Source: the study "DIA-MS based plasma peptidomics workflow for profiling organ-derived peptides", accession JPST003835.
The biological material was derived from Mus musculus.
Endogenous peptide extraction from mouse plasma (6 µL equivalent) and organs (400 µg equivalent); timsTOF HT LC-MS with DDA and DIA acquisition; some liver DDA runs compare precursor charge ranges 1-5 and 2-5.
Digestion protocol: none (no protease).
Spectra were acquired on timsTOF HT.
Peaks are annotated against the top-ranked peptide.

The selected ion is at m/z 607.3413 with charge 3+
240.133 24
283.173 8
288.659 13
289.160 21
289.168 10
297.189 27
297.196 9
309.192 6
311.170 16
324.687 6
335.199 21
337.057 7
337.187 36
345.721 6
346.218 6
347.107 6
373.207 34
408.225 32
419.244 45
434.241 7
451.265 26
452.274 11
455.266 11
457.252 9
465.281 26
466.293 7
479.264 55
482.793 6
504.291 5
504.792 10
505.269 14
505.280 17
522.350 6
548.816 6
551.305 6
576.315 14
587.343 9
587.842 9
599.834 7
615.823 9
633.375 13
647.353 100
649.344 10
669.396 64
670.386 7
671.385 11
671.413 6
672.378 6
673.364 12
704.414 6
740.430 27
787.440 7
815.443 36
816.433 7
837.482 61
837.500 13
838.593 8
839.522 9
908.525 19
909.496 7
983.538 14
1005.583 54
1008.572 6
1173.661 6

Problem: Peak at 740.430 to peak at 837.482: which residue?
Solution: That is a gap of 97.052, so it matches proline (P) (residue mass 97.053).

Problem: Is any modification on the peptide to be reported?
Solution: None.

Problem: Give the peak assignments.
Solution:
373.207  y3 +PKE
669.396  y6 +PAK
335.199  y6++
740.430  y7 +A
837.482  y8 +P
419.244  y8++
908.525  y9 +A
1005.583  y10 +P
1173.661  y12 +PA
587.343  y12++
671.385  y14++ +PA
240.133  b3 +PAA
311.170  b4 +A
408.225  b5 +P
479.264  b6 +A
576.315  b7 +P
647.353  b8 +A
815.443  b10 +PA
983.538  b12 +PA
451.265  a6
337.187  internal-APAP
434.241  internal-PAPAP
465.281  internal-PAPAK
505.280  internal-PAPAPA
587.842  y12++ 13C

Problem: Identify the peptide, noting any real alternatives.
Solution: PAAAPAPAPAPAPAPAKPKE (99%)

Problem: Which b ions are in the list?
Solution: b3, b4, b5, b6, b7, b8, b10 and b12.